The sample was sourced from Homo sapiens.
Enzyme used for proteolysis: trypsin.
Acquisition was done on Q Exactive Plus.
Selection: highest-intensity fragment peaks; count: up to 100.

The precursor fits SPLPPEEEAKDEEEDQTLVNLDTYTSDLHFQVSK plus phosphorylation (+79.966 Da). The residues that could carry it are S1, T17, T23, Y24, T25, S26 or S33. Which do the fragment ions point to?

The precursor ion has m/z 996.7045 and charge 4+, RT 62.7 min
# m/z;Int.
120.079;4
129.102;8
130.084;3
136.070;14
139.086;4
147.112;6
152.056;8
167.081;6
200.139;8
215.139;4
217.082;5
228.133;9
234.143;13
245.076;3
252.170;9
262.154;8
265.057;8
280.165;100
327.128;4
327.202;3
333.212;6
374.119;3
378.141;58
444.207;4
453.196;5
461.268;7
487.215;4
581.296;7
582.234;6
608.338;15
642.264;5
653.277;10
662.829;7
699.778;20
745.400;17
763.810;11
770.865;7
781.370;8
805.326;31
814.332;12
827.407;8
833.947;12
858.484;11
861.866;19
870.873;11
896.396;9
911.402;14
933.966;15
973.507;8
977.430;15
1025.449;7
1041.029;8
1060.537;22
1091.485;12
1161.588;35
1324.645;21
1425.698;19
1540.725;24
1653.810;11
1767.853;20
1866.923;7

The modification resides on S1; written in full, S[+79.9663]PLPPEEEAKDEEEDQTLVNLDTYTSDLHFQVSK. With the modification on S1 there is a fit to b2 at 265.057, b3 at 378.141 and y18++ at 1041.029; with it on T17 there is not. With the modification on S1 there is a fit to b3 at 378.141, y13 at 1540.725 and y15 at 1767.853; with it on T23 there is not. ion(s): b3 at 378.141, y11 at 1324.645 and y13 at 1540.725 | fits: S1 | does not fit: Y24.

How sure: high, 99%
Assigned peaks: {"120.079": "immonium F", "129.102": "y1-H2O", "130.084": "y1-NH3", "147.112": "y1", "167.081": "b2-H3PO4", "200.139": "AK internal", "215.139": "TL internal", "217.082": "DT internal", "228.133": "NL internal", "234.143": "y2", "245.076": "DE internal", "265.057": "b2", "280.165": "b3-H3PO4", "327.202": "LVN internal", "333.212": "y3", "374.119": "DEE internal", "378.141": "b3", "444.207": "EAKD internal", "453.196": "PPEE internal", "461.268": "y4", "581.296": "y10++", "608.338": "y5", "653.277": "PPEEEA internal", "662.829": "y11++", "745.400": "y6", "770.865": "y13++", "827.407": "y14++", "858.484": "y7", "933.966": "y16++", "973.507": "y8", "1041.029": "y18++", "1060.537": "y9", "1161.588": "y10", "1324.645": "y11", "1425.698": "y12", "1540.725": "y13", "1653.810": "y14", "1767.853": "y15", "1866.923": "y16"}